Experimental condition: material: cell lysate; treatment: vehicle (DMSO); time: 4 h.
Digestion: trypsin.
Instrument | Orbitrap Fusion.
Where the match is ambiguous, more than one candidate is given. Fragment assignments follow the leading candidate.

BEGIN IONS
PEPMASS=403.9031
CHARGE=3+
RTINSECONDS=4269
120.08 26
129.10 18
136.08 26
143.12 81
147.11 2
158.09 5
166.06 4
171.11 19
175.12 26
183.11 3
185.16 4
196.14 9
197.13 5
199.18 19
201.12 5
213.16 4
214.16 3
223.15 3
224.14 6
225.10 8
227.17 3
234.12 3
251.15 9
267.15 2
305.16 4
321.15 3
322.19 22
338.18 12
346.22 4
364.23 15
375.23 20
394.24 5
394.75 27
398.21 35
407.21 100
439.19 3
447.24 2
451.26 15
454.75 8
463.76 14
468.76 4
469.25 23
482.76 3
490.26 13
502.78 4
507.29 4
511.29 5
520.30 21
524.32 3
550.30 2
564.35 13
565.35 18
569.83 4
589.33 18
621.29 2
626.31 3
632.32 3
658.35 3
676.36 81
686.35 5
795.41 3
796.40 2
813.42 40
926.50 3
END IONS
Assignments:
143.12 → a2
158.09 → y1-NH3
171.11 → b2
175.12 → y1
183.11 → int. SL-H2O
185.16 → int. VL-CO
199.18 → int. LI-CO
201.12 → int. SL
213.16 → int. VL
223.15 → int. IH-CO
225.10 → int. HS
227.17 → int. LI
251.15 → int. IH
338.18 → int. IHS
364.23 → int. LIH
375.23 → y3
398.21 → y7-H2O++
407.21 → y7++
439.19 → int. HSVD
451.26 → int. LIHS
454.75 → y8-H2O++
463.76 → y8++
490.26 → y4
511.29 → y9-H2O++
520.30 → y9++
569.83 → y10++
589.33 → y5
658.35 → y6-H2O
676.36 → y6
795.41 → y7-H2O
796.40 → y7-NH3
813.42 → y7
926.50 → y8
Best candidate: AVLIHSVDSLR - 0.99
Chemical formula: C53H92N16O16; Precursor mass error: -0.2 ppm; Intensity explained: 70%; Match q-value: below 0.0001